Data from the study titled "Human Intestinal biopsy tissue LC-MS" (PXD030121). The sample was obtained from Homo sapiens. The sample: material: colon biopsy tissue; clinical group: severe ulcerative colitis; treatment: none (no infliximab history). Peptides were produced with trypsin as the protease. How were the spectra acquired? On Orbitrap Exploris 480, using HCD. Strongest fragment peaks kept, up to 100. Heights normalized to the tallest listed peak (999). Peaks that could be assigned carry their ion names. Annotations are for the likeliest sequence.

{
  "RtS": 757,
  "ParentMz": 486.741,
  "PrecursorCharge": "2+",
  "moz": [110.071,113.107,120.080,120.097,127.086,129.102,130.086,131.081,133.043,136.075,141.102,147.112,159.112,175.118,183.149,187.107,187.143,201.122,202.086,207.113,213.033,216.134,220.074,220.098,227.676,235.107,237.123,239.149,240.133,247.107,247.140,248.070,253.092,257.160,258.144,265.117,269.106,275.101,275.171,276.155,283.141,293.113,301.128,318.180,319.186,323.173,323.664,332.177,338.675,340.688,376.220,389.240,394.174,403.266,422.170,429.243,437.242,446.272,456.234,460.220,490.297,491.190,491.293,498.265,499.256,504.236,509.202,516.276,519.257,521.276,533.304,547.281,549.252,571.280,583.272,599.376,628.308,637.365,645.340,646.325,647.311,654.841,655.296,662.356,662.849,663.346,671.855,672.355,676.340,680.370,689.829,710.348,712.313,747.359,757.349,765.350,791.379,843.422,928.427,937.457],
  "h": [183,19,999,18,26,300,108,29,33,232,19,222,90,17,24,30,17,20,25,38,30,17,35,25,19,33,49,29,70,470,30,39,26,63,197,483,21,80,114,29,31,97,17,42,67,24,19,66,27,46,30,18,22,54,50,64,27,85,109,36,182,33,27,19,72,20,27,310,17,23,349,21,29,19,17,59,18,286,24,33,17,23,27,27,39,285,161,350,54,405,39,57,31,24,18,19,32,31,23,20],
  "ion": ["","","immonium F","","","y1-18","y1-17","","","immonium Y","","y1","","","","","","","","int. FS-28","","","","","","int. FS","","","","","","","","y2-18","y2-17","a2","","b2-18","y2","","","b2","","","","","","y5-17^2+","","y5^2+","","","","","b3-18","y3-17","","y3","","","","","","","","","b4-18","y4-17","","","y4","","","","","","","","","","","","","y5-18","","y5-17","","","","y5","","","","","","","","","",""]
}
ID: EYFSK(+43.01)QK (confidence 90%)
Modified residues: carbamylation on K5
Monoisotopic mass: 971.4712 Da
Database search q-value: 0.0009
Source protein: Peroxiredoxin-1 (PRDX1, Q06830)
Protein's organism: Homo sapiens
Order not shown by the fragments: E1-Y2